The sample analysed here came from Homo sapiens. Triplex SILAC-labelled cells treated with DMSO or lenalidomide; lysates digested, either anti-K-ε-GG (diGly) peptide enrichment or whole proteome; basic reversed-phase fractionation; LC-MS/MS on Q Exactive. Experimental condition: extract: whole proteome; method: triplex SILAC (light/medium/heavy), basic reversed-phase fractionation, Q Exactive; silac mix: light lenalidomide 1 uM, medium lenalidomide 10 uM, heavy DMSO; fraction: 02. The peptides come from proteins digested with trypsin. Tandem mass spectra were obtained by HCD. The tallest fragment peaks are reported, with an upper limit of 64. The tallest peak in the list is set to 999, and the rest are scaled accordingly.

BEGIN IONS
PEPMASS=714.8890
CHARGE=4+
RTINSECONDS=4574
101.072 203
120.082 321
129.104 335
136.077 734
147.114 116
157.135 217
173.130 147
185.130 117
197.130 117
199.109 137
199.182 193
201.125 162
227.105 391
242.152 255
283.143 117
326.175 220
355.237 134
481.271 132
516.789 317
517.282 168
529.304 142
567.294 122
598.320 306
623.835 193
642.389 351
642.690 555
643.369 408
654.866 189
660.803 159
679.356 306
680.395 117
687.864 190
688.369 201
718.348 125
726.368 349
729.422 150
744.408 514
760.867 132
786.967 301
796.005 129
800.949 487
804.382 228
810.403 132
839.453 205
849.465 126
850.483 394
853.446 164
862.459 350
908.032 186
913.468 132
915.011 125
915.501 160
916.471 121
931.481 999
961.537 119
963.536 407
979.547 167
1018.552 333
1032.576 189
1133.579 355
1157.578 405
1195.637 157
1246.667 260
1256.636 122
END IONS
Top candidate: KLAESLSSDPEVLLQIDGVTEDKLEK
Confidence: 0.99
Molecular formula: C124H210N30O46 | Matched intensity: 62%
Explained peaks:
ion	m/z
y1	147.114
y7	862.459
y8	961.537
y8++	481.271
y9	1018.552
y10	1133.579
y10++	567.294
y11	1246.667
y11++	623.835
y12++	687.864
y13++	744.408
y14++	800.949
y15++	850.483
y16++	915.011
y17++	963.536
y17+++	642.690
b5	529.304
b6	642.389
b7	729.422
b9	931.481
b11	1157.578
b12	1256.636
y1-H2O	129.104
y12-NH3++	679.356
b9-H2O	913.468
int. LA-CO	157.135
int. SL-CO	173.130
int. LA	185.130
int. PE-CO	199.109
int. SL	201.125
int. PE	227.105
int. LQ	242.152
int. PEV	326.175
int. LLQ	355.237
imm. Q	101.072
y12++ isotope	688.369